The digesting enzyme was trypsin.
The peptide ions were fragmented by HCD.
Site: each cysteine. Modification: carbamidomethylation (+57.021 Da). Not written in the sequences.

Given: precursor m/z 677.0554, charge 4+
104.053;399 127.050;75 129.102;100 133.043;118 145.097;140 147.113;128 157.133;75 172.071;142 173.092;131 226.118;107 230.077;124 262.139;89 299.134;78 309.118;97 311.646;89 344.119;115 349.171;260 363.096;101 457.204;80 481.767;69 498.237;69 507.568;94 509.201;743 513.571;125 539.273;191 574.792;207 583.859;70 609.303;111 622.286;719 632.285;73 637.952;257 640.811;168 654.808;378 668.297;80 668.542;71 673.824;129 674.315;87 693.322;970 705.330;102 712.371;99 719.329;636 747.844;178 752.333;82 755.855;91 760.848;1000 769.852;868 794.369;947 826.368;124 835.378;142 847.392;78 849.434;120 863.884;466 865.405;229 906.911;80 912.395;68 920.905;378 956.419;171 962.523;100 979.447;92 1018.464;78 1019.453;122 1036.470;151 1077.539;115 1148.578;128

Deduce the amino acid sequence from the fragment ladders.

The neutral mass calculated from the precursor m/z 677.0554 and charge 4+ is 2704.192 Da.

The y-ion series, read from the C-terminus, with a start of 19.018 (water plus a proton):
y1 147.113: +128.095 = K
y2 262.139: +115.026 = D
y3 349.171: +87.032 = S
y4 509.201: +160.030 = C(+57.02)
y5 622.286: +113.085 = L/I
y6 693.322: +71.036 = A
y7 794.369: +101.047 = T
y8 865.405: +71.036 = A
y9 979.447: +114.042 = N
y10 1036.470: +57.023 = G
Gap between the last y ion and the whole peptide (MH+): 1668.73 = residues left unassigned

Reading the b ions from the N-terminus, with a proton (1.007) as the start:
b2 230.077: +229.070 = a gap that could be D + N
b3 344.119: +114.042 = N
b4 457.204: +113.085 = L/I
b6 712.371: +255.167 = a gap that could be R + V
b7 849.434: +137.063 = H
b8 962.523: +113.089 = L/I
b9 1077.539: +115.016 = D
b10 1148.578: +71.039 = A

Joining the ladders at b 1148.578 and y 1036.470: 521.16 = residues left unassigned

Combined: [229.070 Da]NL[255.167 Da]HLDA[521.16 Da]GNATALCSDK. These steps give only the mass of each gap. L is written for L/I.

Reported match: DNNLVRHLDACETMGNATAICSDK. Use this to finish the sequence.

Gap 229.070 -> DN (229.070)
Gap 255.167 -> VR (255.170)
Gap 521.16 -> C(+57.02)ETM (521.161)
Whole peptide: calculated 2704.200 Da, measured 2704.192.

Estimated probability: 99%
Ion assignments: 760.848 -> b13-H2O++; 693.322 -> y6+; 794.369 -> y7+; 769.852 -> b13++; 509.201 -> y4+; 622.286 -> y5+; 719.329 -> b12++; 863.884 -> b15++; 104.053 -> immonium M; 654.808 -> b11++; 920.905 -> b16++; 349.171 -> y3+; 637.952 -> b17+++; 865.405 -> y8+; 574.792 -> b10++; 539.273 -> b9++; 956.419 -> b17++; 1036.470 -> y10+; 835.378 -> b14++; 172.071 -> internal GN; 145.097 -> internal AT-CO; 173.092 -> internal AT; 147.113 -> y1+; 1148.578 -> b10+; 513.571 -> b13+++; 230.077 -> b2+; 826.368 -> b14-H2O++; 1019.453 -> y10-NH3+; 849.434 -> b7+; 133.043 -> immonium C(cam); 1077.539 -> b9+; 344.119 -> b3+; 363.096 -> internal CSD; 962.523 -> b8+; 129.102 -> y1-H2O+; 712.371 -> b6+; 979.447 -> y9+; 311.646 -> y5++; 262.139 -> y2+; 457.204 -> b4+; 1018.464 -> y10-H2O+; 847.392 -> y8-H2O+; 912.395 -> b16-NH3++